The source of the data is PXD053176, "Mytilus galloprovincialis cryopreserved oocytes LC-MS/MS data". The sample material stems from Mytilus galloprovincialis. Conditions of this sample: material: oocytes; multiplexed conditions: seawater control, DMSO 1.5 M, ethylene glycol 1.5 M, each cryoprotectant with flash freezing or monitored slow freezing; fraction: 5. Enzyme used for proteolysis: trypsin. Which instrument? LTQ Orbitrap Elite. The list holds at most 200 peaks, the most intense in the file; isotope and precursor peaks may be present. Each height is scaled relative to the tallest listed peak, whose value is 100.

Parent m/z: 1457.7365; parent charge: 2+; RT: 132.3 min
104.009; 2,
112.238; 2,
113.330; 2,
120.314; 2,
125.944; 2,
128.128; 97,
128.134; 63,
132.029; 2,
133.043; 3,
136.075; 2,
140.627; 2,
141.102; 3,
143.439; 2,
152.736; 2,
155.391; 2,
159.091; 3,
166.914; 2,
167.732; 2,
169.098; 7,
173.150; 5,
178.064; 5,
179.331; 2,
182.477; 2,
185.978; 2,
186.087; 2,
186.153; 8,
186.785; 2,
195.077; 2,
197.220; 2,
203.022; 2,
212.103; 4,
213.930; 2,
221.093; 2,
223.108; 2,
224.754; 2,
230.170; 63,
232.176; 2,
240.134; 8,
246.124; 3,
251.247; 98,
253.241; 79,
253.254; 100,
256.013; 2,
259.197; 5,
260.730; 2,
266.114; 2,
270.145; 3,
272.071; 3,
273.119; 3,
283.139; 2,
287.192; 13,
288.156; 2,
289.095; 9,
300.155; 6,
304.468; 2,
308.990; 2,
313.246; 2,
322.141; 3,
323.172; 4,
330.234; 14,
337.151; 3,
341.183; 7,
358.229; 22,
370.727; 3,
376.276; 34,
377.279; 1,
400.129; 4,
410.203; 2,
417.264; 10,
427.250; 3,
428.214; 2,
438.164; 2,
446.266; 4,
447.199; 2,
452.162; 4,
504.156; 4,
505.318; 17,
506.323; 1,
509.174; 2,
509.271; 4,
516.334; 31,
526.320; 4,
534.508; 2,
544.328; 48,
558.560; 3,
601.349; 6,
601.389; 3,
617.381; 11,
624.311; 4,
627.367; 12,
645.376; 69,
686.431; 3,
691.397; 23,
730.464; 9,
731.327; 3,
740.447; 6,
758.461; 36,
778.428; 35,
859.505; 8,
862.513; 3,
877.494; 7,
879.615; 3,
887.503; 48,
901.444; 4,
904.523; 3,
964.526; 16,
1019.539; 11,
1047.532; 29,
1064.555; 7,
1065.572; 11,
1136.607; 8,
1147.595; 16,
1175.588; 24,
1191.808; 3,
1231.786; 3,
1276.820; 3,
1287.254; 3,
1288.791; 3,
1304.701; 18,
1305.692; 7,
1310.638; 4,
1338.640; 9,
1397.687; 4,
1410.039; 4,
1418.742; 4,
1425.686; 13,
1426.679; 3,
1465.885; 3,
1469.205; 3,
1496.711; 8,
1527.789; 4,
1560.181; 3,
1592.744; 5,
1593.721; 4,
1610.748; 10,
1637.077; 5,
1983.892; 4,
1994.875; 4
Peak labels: 128.128 [reporter]; 645.376 [b5]; 128.134 [reporter]; 230.170 [tag ion]; 887.503 [b7]; 544.328 [b4]; 758.461 [b6]; 778.428 [y4]; 376.276 [y1]; 516.334 [a4]; 1047.532 [b8]; 1175.588 [b9]; 691.397 [y3]; 358.229 [b2]; 1304.701 [y10]; 505.318 [y2]; 1147.595 [a9]; 964.526 [y6]; 330.234 [a2]; 1425.686 [b11]; 287.192 [b1]; 627.367 [b5-H2O]; 1065.572 [y7]; 617.381 [a5]; 1019.539 [a8]; 1610.748 [b13]; 417.264 [a3]; 289.095 [internal C[Carbamidomethyl]Q]; 730.464 [a6]; 1338.640 [b10]; 240.134 [internal PAA]; 859.505 [a7]; 1496.711 [b12]; 1136.607 [y8]; 877.494 [y5]; 341.183 [internal PAAT]; 169.098 [internal PA]; 740.447 [b6-H2O]; 259.197 [a1]; 1592.744 [b13-H2O]; 1593.721 [b13-NH3]; 526.320 [b4-H2O]; 212.103 [internal NP]; 1418.742 [y11]; 452.162 [internal C[Carbamidomethyl]QY]; 1397.687 [a11]; 1426.679 [b11 iso1]; 322.141 [internal YSA]; 133.043 [imm(C(cam))]; 141.102 [internal PA-CO]; 273.119 [internal SAN]; 159.091 [imm(W)]; 270.145 [internal SVT-H2O]; 427.250 [b3-H2O]; 288.156 [internal SVT]; 428.214 [internal PAATS]; 283.139 [internal ANP]; 136.075 [imm(Y)]; 186.087 [internal AN]; 377.279 [y1 iso1]; 506.323 [y2 iso1]
Candidate peptides:
1. [TMT6plex]-GASVTLEC[Carbamidomethyl]QYSANPAATSVSWEK[TMT6plex] 99%
PTMs: a TMT 6/10/11-plex tag on the N-terminus, carbamidomethylation on C8 and a TMT 6/10/11-plex tag on K23 | Theoretical neutral mass: 2913.4584 Da | Intensity explained: 66% | Bonds covered: 20 of 22 | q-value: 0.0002 | Organism: Mytilus galloprovincialis